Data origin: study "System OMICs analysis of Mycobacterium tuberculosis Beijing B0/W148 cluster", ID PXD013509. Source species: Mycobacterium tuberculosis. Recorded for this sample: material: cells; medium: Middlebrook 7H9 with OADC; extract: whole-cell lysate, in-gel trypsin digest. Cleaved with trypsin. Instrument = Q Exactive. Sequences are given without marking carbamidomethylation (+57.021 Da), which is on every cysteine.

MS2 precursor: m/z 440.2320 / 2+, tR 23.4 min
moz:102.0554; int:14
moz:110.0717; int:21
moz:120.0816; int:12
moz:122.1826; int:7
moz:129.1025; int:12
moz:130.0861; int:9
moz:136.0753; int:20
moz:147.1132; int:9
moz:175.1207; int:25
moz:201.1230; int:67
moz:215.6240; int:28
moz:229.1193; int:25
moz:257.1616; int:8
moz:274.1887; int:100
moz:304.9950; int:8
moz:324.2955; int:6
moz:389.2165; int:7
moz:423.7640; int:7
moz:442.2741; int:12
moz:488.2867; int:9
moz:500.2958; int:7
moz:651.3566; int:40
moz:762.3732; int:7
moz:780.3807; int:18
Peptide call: VEYVDVR, 99%
Formula: C39H62N10O13
Calculated monoisotopic mass: 878.4498 Da
From protein: Glutamine synthetase (glnA1, P9WN39)
Protein positions: 18-24
Peaks accounted for: [(274.1887, "y2"), (201.1230, "a2"), (651.3566, "y5"), (175.1207, "y1"), (229.1193, "b2"), (136.0753, "imm. Y"), (780.3807, "y6"), (102.0554, "imm. E"), (488.2867, "y4"), (257.1616, "y2-NH3"), (389.2165, "y3"), (762.3732, "y6-H2O")]